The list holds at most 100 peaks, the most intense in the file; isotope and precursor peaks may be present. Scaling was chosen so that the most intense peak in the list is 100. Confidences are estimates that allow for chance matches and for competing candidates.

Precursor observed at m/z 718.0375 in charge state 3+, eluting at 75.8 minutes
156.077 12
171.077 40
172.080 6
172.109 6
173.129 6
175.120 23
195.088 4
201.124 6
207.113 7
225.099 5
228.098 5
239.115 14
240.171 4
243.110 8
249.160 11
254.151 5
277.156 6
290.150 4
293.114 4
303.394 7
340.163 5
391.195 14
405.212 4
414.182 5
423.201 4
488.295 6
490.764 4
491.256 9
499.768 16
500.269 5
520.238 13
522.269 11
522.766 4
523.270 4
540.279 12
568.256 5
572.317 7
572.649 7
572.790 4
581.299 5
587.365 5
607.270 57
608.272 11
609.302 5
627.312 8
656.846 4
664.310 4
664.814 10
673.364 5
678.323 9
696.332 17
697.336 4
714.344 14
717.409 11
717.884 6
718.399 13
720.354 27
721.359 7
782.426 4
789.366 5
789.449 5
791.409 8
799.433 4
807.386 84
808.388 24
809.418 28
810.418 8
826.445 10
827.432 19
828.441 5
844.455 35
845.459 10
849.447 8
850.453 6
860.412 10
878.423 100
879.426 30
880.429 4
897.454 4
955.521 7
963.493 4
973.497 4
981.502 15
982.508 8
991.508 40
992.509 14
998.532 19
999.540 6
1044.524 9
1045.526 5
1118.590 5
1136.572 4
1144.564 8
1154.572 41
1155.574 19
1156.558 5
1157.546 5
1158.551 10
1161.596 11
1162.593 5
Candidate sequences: {"THTTVSSIK(carb)YLASLSESER": "fairly confident, 90%"}
Modifications: carbamylation on K9
Matched intensity: 70%
Bond coverage: 15 of 18
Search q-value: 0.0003
Protein match: Phenylalanine--tRNA ligase alpha subunit (pheS, Q6LX56)
Residues: 337-355
Annotated peaks: 173.129 int. TV-28 | 175.120 y1 | 201.124 int. TV | 239.115 b2 | 249.160 int. YL-28 | 277.156 int. YL | 340.163 b3 | 391.195 y3 | 405.212 b8-18^2+ | 423.201 b4-18 | 490.764 b9-18^2+ | 491.256 b9-17^2+ | 499.768 b9^2+ | 500.269 b9^2+ M+1 | 520.238 y4 | 522.269 b5-18 | 523.270 b5-18 M+1 | 540.279 b5 | 572.790 b10-17^2+ | 581.299 b10^2+ | 607.270 y5 | 608.272 y5 M+1 | 609.302 b6-18 | 627.312 b6 | 673.364 b12^2+ | 696.332 b7-18 | 697.336 b7-18 M+1 | 714.344 b7 | 720.354 y6 | 721.359 y6 M+1 | 799.433 a8 | 807.386 y7 | 808.388 y7 M+1 | 809.418 b8-18 | 810.418 b8-18 M+1 | 827.432 b8 | 828.441 b8 M+1 | 860.412 y8-18 | 878.423 y8 | 879.426 y8 M+1 | 880.429 y8 M+2 | 973.497 y9-18 | 981.502 b9-17 | 982.508 b9-17 M+1 | 991.508 y9 | 992.509 y9 M+1 | 998.532 b9 | 999.540 b9 M+1 | 1136.572 y10-18 | 1144.564 b10-17 | 1154.572 y10 | 1155.574 y10 M+1 | 1161.596 b10 | 1162.593 b10 M+1

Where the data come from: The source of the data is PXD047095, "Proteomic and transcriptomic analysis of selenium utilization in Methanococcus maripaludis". In terms of species, the sample is from Methanococcus maripaludis. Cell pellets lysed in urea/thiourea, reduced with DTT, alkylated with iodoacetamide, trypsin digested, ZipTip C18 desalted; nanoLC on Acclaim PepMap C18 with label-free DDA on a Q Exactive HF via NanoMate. Sample details: strain: JJ (DSM 2067); genome: CP026606; material: cells; medium: McSe medium. Peptides were produced with trypsin as the protease. Fragmentation technique: HCD.